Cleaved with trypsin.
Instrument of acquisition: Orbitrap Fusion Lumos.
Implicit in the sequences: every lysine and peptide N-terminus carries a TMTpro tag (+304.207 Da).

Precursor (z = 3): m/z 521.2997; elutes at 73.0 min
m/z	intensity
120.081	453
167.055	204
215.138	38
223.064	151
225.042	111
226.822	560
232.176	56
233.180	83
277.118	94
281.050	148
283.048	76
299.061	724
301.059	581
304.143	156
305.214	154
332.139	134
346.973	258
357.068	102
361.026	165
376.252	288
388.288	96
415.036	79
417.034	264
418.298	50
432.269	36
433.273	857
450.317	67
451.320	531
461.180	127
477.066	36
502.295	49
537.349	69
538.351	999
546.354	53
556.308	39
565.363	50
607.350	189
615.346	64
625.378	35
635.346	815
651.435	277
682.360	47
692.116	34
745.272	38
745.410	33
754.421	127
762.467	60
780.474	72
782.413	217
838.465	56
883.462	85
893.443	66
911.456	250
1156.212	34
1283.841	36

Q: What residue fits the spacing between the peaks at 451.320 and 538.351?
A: A residue mass of 87.032, that of serine (S), matches the observed gap of 87.031.

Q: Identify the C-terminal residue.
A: K, that is, lysine.

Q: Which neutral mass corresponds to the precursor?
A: 1560.877 Da; that is (m/z − 1.00728) times 3.

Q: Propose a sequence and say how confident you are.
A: AGW(ox)FELSK, 0.90

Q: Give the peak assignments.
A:
m/z 120.081: immonium F
m/z 277.118: int FE
m/z 305.214: intact tag
m/z 376.252: b1
m/z 433.273: b2
m/z 451.320: y1
m/z 538.351: y2
m/z 556.308: y6-H2O^2
m/z 607.350: a3
m/z 635.346: b3
m/z 651.435: y3
m/z 754.421: a4
m/z 762.467: y4-H2O
m/z 780.474: y4
m/z 782.413: b4
m/z 883.462: a5
m/z 893.443: b5-H2O
m/z 911.456: b5

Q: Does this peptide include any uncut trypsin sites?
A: Zero missed sites.

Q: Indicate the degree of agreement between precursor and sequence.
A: The calculated m/z is 521.3005, so the error is -1.6 ppm.